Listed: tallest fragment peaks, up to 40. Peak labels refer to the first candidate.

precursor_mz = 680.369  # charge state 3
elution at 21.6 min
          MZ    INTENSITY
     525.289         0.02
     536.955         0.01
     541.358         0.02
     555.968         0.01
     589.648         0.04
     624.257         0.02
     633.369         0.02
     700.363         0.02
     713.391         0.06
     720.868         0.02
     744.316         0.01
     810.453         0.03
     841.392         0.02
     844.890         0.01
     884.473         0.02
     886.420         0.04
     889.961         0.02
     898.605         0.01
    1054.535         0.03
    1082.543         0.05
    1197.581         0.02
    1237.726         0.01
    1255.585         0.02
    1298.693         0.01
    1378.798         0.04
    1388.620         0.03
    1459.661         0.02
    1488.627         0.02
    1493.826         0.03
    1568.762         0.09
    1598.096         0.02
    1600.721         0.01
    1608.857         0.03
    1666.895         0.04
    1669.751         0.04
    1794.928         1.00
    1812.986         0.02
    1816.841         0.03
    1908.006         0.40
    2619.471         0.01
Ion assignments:
ion	m/z
y16	1812.99
b4	541.36
b6	713.39
b7	810.45
b11++	633.37
b12	1378.80
b13	1493.83
b14	1608.86
b16	1794.93
b17	1908.01
Candidates:
  IIKWGDPVTRVLDDGELL [very high]
Modifications: none; Bonds covered: 10 of 17; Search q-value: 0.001; Protein match: Vesicle-fusing ATPase (Nsf, Q9QUL6)

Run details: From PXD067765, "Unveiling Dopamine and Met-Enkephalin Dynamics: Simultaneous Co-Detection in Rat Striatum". organism=Rattus norvegicus. Protease: none. Recorded on timsTOF Pro 2.